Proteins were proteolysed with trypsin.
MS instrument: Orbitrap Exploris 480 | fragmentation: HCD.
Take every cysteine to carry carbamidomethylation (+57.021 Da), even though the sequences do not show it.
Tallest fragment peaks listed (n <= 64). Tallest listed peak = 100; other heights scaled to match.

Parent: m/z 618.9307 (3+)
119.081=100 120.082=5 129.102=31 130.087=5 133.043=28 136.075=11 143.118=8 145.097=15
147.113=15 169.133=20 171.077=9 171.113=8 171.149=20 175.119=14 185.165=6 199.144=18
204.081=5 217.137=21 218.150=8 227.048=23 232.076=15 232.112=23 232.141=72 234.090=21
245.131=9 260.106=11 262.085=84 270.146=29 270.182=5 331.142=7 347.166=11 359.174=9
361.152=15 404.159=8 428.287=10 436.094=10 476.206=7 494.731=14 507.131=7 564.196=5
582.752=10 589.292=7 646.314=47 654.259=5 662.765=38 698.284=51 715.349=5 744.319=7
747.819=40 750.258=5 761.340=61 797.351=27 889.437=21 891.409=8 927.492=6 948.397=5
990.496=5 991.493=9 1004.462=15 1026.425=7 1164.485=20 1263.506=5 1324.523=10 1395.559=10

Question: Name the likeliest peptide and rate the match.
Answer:
- TCVVACCDKN(deam)GLEDGR: 99%

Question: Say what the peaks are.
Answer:
mz,ion
133.043,immonium C(cam)
143.118,VA-CO internal
171.113,VA internal
171.149,VV-CO internal
175.119,y1
199.144,VV internal
204.081,AC-CO internal
232.076,AC internal
232.112,CV-CO internal
232.141,y2
234.090,a2
260.106,CV internal
262.085,b2
270.182,VVA internal
331.142,VAC internal
347.166,y3
359.174,CVV internal
361.152,b3
404.159,CDK internal
436.094,CCD internal
476.206,y4
507.131,ACCD internal
582.752,y10 2+
589.292,y5
646.314,y6
662.765,y11 2+
698.284,y12 2+
744.319,y7-NH3
747.819,y13 2+
761.340,y7
797.351,y14 2+
889.437,y8
1004.462,y9
1164.485,y10
1324.523,y11
1395.559,y12